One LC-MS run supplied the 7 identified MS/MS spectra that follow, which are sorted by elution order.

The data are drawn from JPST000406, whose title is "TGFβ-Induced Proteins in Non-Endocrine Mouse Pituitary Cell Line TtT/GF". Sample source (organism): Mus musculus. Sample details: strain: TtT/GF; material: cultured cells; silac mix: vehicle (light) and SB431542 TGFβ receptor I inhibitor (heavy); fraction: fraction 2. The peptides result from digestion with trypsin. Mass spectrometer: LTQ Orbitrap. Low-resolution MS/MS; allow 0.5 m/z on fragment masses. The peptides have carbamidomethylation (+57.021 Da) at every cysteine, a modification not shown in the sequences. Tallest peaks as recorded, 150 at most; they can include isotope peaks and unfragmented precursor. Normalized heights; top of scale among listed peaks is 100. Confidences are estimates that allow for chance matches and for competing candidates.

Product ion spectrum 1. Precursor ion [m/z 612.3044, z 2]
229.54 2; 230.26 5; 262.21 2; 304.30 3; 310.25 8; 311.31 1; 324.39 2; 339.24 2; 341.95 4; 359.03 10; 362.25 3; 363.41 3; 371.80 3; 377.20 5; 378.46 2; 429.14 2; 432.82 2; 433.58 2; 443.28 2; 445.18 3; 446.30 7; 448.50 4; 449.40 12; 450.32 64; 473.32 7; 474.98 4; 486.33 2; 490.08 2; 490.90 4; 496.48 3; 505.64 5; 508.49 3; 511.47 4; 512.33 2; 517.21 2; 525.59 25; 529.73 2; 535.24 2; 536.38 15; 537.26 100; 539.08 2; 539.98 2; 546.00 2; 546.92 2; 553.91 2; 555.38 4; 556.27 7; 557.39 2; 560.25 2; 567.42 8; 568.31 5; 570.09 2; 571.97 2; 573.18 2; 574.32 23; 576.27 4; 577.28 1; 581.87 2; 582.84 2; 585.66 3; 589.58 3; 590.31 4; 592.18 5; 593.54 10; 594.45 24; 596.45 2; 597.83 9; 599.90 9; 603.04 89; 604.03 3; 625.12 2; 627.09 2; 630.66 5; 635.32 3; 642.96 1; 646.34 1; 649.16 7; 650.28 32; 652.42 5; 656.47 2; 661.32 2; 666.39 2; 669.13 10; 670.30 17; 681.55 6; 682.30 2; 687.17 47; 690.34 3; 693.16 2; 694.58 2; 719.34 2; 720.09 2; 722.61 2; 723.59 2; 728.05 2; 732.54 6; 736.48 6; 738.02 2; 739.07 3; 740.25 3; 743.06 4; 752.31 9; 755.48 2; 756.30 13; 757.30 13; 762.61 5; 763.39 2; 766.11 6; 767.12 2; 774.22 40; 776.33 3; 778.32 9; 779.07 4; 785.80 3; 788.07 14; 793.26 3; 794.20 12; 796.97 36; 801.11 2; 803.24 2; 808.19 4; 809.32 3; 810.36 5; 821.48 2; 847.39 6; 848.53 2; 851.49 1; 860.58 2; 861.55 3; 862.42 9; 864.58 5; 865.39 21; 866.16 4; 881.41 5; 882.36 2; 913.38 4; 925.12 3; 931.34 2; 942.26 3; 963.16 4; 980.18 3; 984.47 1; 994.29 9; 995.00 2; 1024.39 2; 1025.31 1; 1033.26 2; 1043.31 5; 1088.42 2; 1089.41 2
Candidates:
1) NDESQLSPATR[Label:13C(6)], high, 99%
Fragment assignments: b3-NH3 (341.95), b3 (359.03), y4 (450.32), y5 (537.26), precursor-H2O^2+ (603.04), y6 (650.28), b6-H2O (669.13), b6 (687.17), b7-H2O (756.30), b7-NH3 (757.30), b7 (774.22), y7 (778.32), y8-H2O (847.39), y8-H2O isotope (848.53), y8 (865.39), b9 (942.26), b10 (1043.31)

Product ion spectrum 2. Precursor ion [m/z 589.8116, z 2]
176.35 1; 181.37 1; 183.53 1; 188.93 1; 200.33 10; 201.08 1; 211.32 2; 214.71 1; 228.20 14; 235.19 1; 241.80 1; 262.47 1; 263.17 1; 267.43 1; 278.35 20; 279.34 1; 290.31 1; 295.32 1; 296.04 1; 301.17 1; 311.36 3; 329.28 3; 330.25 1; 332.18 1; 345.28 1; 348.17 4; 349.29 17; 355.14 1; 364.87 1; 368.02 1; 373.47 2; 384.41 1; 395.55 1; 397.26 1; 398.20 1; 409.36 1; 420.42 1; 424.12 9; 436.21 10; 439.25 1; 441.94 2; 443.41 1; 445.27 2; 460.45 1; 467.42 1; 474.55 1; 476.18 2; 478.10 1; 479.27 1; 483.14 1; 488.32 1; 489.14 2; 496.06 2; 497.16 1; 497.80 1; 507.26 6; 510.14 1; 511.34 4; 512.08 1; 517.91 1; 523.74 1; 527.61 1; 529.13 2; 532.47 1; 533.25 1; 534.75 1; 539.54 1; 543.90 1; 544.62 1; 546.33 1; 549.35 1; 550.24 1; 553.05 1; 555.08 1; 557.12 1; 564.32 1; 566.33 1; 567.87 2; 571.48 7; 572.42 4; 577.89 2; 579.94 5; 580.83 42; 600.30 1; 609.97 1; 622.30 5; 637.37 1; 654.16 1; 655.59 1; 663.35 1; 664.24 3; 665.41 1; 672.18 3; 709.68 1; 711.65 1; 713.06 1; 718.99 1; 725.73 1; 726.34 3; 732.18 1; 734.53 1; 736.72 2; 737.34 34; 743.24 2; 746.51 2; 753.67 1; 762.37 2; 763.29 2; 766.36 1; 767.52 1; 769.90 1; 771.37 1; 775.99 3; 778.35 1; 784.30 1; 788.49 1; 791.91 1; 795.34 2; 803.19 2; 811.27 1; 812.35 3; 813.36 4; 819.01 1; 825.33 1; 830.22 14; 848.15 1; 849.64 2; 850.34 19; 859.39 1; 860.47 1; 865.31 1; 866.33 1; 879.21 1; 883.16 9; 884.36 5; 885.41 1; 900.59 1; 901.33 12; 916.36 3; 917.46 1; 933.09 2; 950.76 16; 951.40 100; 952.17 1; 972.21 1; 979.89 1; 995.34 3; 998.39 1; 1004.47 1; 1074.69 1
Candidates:
1) NITLDDASAPR[Label:13C(6)], high, 99%
Fragment assignments: a2 (200.33), b2 (228.20), y2 (278.35), b3 (329.28), y3 (349.29), b4-H2O (424.12), y4 (436.21), y5 (507.26), precursor-H2O^2+ (580.83), y6 (622.30), b6 (672.18), b7-NH3 (726.34), y7 (737.34), b7 (743.24), b8-H2O (812.35), b8-NH3 (813.36), b8 (830.22), y8 (850.34), b9 (901.33), y9 (951.40)

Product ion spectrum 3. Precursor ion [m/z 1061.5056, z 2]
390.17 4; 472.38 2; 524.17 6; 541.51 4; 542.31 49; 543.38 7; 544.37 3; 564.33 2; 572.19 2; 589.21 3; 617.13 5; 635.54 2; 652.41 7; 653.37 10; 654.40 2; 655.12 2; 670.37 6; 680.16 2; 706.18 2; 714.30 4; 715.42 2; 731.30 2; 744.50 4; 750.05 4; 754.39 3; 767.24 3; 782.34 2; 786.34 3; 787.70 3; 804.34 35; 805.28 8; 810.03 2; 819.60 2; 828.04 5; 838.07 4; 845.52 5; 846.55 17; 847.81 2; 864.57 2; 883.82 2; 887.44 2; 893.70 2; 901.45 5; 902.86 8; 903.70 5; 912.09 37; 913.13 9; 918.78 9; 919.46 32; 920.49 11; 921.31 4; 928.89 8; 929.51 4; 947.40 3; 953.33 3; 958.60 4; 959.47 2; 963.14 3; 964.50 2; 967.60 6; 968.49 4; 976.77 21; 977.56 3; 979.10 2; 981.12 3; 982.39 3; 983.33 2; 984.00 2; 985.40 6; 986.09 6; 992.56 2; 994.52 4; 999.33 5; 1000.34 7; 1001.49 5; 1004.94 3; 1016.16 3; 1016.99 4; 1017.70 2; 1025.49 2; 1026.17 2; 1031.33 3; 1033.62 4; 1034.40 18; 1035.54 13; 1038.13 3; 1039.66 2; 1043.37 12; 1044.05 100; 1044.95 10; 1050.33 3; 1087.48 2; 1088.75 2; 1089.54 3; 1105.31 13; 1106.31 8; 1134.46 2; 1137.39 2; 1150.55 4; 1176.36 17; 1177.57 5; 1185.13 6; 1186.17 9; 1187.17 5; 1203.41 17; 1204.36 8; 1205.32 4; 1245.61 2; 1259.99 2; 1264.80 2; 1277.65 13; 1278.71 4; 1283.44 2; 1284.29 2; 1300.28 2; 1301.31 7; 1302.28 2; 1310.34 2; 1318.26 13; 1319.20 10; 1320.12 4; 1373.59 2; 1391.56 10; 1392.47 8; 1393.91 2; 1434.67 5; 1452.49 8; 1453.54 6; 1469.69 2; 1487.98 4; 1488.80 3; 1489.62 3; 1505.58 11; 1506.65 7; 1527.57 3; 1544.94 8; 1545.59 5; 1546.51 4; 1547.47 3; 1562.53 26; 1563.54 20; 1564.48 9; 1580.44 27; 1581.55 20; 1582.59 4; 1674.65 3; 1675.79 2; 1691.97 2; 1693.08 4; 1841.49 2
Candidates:
1) LGEMWNNTAADDK[Label:13C(6)]QPYEK[Label:13C(6)], high, 99%
Fragment assignments: y4-H2O (524.17), y4 (542.31), y4 isotope (543.38), a5 (589.21), b5 (617.13), y5 (670.37), b6-NH3 (714.30), b6-NH3 isotope (715.42), b6 (731.30), y6-H2O (786.34), y6 (804.34), y6 isotope (805.28), y14^2+ (846.55), y15^2+ (912.09), y7 (919.46), y7 isotope (920.49), b9-H2O (999.33), b9-NH3 (1000.34), b9-NH3 isotope (1001.49), y8 (1034.40), y8 isotope (1035.54), y9-H2O (1087.48), y9 (1105.31), y9 isotope (1106.31), y10 (1176.36), b11-NH3 (1186.17), b11-NH3 isotope (1187.17), b11 (1203.41), b11 isotope (1204.36), y11 (1277.65), y11 isotope (1278.71), b12-NH3 (1301.31), b12-NH3 isotope (1302.28), b12 (1318.26), b12 isotope (1319.20), y12-H2O (1373.59), y12 (1391.56), y12 isotope (1392.47), b13 (1452.49), b13 isotope (1453.54), y13 (1505.58), y13 isotope (1506.65), b14-H2O (1562.53), b14 (1580.44), b14 isotope (1581.55), y14-NH3 (1674.65), y14-NH3 isotope (1675.79)

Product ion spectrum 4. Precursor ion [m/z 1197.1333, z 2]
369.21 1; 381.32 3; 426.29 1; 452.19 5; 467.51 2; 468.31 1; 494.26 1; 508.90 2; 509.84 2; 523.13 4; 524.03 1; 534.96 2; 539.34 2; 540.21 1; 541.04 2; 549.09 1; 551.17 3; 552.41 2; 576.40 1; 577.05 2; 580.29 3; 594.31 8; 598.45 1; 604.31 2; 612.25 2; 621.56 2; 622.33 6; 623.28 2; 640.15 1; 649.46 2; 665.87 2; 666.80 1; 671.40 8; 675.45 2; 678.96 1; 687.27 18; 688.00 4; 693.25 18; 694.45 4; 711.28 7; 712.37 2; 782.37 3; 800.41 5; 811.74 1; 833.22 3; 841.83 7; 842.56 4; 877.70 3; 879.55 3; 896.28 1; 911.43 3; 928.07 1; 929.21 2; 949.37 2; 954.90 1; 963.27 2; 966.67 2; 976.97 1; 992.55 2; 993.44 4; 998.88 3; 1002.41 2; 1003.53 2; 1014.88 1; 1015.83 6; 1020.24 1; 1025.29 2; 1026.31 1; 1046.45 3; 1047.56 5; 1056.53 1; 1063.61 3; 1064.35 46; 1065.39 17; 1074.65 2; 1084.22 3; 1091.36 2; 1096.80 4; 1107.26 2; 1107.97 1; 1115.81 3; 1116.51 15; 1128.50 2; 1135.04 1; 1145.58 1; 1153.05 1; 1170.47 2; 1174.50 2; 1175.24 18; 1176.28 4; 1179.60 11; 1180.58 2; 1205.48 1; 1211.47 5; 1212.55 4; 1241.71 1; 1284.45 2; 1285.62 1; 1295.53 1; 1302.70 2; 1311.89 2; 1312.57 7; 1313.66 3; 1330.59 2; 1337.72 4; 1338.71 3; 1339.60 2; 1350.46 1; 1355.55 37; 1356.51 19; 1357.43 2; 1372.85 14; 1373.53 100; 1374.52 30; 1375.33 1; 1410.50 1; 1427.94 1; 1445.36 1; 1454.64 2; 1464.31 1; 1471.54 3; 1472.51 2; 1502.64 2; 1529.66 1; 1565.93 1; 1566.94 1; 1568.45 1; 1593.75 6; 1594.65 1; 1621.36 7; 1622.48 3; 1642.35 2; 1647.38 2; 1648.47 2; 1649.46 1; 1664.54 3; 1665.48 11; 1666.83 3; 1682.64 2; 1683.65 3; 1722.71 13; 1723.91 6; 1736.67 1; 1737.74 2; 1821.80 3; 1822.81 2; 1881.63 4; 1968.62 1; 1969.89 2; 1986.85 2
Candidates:
1) LLAVAATAPPDAPNR[Label:13C(6)]EEVFDER[Label:13C(6)], high, 99%
Fragment assignments: b6 (539.34), b7-H2O (622.33), b7-H2O isotope (623.28), y5 (671.40), y11^2+ (687.27), b8-H2O (693.25), b8-H2O isotope (694.45), b8 (711.28), b8 isotope (712.37), y6-H2O (782.37), y6 (800.41), y14^2+ (841.83), y18^2+ (998.88), b11-H2O (1002.41), y11-H2O (1355.55), y11-H2O isotope (1356.51), y11 (1373.53), y11 isotope (1374.52), y12-NH3 (1471.54), y12-NH3 isotope (1472.51), b16 (1593.75), b16 isotope (1594.65), y14-NH3 (1665.48), y14 (1682.64), y14 isotope (1683.65), b17 (1722.71), b18 (1821.80), b18 isotope (1822.81)

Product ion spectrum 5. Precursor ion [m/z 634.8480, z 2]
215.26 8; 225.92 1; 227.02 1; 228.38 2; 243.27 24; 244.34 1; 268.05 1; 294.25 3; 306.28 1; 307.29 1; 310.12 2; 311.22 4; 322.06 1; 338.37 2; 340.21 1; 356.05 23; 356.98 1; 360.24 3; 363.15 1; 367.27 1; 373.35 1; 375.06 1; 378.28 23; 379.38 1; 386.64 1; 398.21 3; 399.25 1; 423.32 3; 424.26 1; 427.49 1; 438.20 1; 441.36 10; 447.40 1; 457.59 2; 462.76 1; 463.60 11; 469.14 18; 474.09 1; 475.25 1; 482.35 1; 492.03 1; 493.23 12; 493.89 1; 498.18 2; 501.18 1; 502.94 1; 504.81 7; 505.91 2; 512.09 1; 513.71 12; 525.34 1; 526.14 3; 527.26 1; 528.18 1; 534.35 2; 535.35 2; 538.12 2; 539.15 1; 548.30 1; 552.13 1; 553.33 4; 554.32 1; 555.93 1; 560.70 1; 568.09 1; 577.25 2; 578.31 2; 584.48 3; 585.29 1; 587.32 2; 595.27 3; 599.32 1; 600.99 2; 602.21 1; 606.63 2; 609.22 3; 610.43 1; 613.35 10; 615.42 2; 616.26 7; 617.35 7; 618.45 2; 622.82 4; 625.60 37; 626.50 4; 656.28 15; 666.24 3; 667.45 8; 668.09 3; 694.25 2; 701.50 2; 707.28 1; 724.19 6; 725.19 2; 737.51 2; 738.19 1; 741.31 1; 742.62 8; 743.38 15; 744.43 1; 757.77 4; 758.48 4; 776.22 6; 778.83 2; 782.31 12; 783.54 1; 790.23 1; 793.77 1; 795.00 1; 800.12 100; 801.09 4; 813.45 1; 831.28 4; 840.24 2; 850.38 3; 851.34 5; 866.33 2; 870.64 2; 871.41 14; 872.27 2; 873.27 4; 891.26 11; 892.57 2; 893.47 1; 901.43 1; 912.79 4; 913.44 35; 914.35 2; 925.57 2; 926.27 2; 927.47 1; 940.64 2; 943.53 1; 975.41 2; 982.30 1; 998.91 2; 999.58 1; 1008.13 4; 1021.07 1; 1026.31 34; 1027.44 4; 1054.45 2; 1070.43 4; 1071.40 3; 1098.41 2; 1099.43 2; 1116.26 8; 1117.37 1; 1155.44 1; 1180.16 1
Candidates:
1) IELLGSYDPQK[Label:13C(6)], high, 99%
Fragment assignments: a2 (215.26), b2 (243.27), b3 (356.05), b3 isotope (356.98), y3-H2O (360.24), y3 (378.28), y3 isotope (379.38), a4 (441.36), b4 (469.14), y4 (493.23), y9^2+ (513.71), b5 (526.14), b5 isotope (527.26), b6-H2O (595.27), b6 (613.35), precursor-H2O^2+ (625.60), y5 (656.28), y6 (743.38), y6 isotope (744.43), b7-H2O (758.48), b7 (776.22), y7-H2O (782.31), y7 (800.12), y7 isotope (801.09), b8-H2O (873.27), b8 (891.26), y8 (913.44), y8 isotope (914.35), y9 (1026.31), y9 isotope (1027.44), b10-H2O (1098.41)

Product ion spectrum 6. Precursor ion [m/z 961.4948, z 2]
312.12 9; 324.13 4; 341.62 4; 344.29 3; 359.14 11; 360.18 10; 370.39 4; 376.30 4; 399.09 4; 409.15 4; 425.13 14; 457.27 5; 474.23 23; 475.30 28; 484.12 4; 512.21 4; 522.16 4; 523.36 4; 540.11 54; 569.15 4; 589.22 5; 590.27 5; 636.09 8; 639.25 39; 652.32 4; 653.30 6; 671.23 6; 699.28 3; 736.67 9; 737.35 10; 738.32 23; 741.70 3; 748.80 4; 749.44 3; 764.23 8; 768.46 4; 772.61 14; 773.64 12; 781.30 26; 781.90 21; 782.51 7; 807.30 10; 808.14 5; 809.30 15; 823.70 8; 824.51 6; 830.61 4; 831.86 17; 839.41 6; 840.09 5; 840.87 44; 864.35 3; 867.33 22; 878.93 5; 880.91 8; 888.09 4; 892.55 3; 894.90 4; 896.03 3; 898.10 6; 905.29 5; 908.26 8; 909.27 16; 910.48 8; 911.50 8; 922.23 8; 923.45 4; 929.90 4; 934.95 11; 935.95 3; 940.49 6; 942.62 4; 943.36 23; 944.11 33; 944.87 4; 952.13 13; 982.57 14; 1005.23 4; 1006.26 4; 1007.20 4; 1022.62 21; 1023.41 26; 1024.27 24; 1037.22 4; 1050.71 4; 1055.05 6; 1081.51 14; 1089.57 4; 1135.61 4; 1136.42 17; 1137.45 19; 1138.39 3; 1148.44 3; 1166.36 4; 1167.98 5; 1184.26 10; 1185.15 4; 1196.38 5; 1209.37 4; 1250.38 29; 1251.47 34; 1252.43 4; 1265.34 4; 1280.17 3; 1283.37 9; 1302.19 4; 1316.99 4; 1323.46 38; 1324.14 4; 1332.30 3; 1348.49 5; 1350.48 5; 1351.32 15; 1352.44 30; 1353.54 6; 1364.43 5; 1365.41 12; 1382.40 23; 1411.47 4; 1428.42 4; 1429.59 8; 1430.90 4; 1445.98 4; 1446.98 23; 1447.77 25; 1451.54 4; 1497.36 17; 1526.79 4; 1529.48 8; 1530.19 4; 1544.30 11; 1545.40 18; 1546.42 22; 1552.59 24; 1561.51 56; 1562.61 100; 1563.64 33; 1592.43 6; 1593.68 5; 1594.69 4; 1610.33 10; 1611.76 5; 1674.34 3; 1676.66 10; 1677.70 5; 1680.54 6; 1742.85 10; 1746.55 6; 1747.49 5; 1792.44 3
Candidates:
1) LQQTQNQVDEVVDIMR[Label:13C(6)], high, 99%
Fragment assignments: y2 (312.12), y3 (425.13), y4-H2O (522.16), y4 (540.11), y5 (639.25), y6 (738.32), y14-H2O^2+ (831.86), y14^2+ (840.87), y7 (867.33), b8-H2O (922.23), y9 (1081.51), b10-H2O (1166.36), b10 (1184.26), b10 isotope (1185.15), b11 (1283.37), y11 (1323.46), b12-H2O (1364.43), b12-NH3 (1365.41), b12 (1382.40), y12 (1451.54), y13 (1552.59), b14-NH3 (1593.68), b14-NH3 isotope (1594.69)

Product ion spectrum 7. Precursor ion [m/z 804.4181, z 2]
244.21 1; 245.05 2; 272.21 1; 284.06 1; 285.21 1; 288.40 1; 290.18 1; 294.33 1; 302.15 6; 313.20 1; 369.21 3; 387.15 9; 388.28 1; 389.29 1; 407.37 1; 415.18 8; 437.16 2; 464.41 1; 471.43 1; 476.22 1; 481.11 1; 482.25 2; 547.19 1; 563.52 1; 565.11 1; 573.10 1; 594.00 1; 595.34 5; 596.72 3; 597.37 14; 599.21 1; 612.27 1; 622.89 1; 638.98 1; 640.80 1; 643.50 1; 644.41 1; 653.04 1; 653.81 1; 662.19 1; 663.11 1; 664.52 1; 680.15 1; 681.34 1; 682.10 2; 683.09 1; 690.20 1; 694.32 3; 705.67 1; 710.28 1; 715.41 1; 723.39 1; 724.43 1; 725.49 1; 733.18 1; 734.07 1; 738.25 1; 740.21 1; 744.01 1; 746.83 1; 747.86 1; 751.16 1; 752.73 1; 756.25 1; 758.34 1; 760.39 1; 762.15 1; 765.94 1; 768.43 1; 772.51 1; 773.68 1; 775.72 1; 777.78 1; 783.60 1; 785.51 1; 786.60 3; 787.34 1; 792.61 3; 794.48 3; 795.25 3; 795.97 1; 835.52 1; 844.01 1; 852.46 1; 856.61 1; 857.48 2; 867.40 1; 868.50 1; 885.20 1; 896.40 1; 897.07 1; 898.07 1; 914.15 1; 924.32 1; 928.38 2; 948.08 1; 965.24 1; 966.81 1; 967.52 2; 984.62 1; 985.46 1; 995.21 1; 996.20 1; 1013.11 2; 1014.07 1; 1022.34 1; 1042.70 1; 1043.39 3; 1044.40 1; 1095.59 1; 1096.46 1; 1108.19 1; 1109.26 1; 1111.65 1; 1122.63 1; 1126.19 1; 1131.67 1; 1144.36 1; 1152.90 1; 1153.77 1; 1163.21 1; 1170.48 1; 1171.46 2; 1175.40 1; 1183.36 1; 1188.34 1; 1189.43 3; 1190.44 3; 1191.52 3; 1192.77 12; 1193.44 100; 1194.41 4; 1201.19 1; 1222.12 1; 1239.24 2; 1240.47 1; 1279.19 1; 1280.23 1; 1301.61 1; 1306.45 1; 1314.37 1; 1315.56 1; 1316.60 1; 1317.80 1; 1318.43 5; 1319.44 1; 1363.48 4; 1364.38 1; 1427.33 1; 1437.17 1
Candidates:
1) IMGIPEDEQMGLLR[Label:13C(6)], high, 99%
Fragment assignments: b3 (302.15), a4 (387.15), b4 (415.18), y5 (595.34), y10^2+ (597.37), y10 (1193.44), y10 isotope (1194.41)